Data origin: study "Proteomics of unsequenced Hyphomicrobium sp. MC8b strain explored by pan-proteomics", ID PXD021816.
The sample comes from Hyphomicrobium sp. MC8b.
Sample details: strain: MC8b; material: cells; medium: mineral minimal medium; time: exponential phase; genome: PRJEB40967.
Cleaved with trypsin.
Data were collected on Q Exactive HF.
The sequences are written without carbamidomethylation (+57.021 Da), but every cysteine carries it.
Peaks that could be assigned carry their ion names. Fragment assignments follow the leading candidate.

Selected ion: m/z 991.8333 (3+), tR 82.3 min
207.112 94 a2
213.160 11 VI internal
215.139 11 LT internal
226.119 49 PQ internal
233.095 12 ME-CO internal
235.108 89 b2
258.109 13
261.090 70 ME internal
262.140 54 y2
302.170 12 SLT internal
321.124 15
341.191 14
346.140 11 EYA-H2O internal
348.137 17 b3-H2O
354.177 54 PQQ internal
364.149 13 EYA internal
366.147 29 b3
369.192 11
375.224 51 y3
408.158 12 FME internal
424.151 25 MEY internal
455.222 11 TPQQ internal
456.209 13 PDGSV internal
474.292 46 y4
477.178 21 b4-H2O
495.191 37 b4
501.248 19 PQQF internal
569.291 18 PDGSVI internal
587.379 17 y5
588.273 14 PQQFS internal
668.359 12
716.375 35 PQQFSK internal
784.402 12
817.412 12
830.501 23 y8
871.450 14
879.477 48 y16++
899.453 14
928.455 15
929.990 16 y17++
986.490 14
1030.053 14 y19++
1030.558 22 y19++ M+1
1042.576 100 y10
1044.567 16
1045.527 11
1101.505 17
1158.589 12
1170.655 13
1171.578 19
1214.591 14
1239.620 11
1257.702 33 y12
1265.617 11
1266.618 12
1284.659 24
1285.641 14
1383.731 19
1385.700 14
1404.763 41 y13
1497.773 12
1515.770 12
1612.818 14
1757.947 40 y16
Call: SFMEYAWSLTPQQFSKPDGSVIVIDK (prob. 99%)
Mods: none
Molecular formula: C137H205N31O41S
Calculated mass: 2972.4630 Da
Precursor error: +5.1 ppm
Protein match: Uncharacterized protein (SAMN04488557_1175, A0A1I7N383)